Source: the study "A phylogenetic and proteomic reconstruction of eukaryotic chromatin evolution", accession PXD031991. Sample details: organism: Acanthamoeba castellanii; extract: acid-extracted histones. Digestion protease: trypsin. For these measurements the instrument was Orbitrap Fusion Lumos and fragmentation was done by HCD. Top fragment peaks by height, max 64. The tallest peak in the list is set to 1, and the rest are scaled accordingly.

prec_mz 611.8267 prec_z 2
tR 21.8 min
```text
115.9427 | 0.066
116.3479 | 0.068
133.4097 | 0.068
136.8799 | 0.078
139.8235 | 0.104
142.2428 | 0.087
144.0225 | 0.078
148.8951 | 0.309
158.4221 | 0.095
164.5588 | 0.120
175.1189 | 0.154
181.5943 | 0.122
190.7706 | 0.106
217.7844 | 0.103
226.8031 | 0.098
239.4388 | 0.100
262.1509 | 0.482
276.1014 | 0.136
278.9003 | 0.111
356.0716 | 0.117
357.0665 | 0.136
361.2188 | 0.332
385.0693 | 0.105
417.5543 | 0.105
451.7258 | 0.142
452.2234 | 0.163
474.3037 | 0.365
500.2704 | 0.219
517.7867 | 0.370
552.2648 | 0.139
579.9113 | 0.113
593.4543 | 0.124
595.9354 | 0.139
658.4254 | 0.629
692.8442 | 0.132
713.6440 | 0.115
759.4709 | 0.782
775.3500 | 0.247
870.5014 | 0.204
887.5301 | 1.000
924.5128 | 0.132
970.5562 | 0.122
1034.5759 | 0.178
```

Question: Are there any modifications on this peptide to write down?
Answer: Yes, it has oxidation on M3 and propionylation on K6.

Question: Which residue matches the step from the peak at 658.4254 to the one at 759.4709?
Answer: The residue mass of threonine (T) is 101.0477, which matches the gap of 101.0455.

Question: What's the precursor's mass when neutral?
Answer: In daltons, 1221.639, from (m/z − 1.00728) × 2.

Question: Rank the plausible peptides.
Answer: TSM[Oxidation]QTK[Propionyl]IVSR
Reliability: probable

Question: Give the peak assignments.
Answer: 175.1189 y1, 262.1509 y2, 361.2188 y3, 474.3037 y4, 658.4254 y5, 759.4709 y6, 887.5301 y7, 517.7867 y8++, 870.5014 y7-NH3, 276.1014 internal M[Oxidation]Q

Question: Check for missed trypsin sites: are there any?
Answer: No, none.

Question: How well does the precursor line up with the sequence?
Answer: Calculation gives m/z 611.8266, hence an error of +0.1 ppm.

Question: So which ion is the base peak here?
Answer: m/z 887.5301 is y7: the last 7 residues (QTKIVSR), charge 1+.